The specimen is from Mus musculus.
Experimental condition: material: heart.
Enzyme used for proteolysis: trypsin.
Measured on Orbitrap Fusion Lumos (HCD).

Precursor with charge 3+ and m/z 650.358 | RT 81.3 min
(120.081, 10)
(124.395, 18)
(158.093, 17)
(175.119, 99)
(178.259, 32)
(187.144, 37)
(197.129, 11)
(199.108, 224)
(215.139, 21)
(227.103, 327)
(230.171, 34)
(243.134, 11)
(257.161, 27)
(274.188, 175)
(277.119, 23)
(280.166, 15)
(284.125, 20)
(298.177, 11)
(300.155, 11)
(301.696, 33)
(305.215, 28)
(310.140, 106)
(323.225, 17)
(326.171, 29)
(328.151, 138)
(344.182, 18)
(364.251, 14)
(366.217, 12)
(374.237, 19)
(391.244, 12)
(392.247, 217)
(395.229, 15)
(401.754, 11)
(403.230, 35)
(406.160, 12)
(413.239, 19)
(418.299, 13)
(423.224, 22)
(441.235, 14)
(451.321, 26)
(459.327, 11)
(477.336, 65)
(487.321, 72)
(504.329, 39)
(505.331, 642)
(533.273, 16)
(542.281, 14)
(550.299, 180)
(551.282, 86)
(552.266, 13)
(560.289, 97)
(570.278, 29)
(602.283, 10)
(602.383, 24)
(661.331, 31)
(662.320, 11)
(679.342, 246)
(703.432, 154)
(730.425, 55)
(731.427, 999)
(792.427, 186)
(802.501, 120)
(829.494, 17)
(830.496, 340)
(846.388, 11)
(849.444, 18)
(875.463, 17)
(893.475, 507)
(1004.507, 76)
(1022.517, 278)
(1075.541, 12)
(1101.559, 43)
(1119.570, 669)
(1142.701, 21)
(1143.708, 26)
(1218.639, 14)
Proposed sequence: (tmtpro)-SLPEVPETIEFEVR 0.99
Molecular formula: C82[13C]7H142N18[15N]2O28; Monoisotopic mass: 1948.0478 Da; Explained intensity: 92%; Bond coverage: 13 of 13; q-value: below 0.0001; From protein: Basement membrane-specific heparan sulfate proteoglycan core protein (Hspg2, Q05793); Organism: Mus musculus; Measured neutral mass: 1948.052 Da; Order not fixed by the main ion series: none
Matched peaks:
mz,ion
120.08,immonium F
158.09,y1-NH3
175.12,y1
187.14,internal TI-CO
197.13,internal VP
199.11,internal PE-CO
215.14,internal TI
227.10,internal PE
243.13,internal IE
257.16,y2-NH3
274.19,y2
277.12,internal EF
305.22,whole tag
310.14,internal PET-H2O
326.17,internal PEV
328.15,internal PET
344.18,internal ETI
364.25,a1
392.25,b1
403.23,y3
406.16,internal EFE
423.22,internal PEVP
441.24,internal PETI
477.34,a2
487.32,b2-H2O
505.33,b2
533.27,y4-NH3
550.30,y4
551.28,y9-H2O++
552.27,internal PEVPE
560.29,y9++
570.28,internal PETIE
602.38,b3
661.33,y5-H2O
662.32,y5-NH3
679.34,y5
703.43,a4
731.43,b4
792.43,y6
802.50,a5
830.50,b5
875.46,y7-H2O
893.48,y7
1004.51,y8-H2O
1022.52,y8
1101.56,y9-H2O
1119.57,y9
1218.64,y10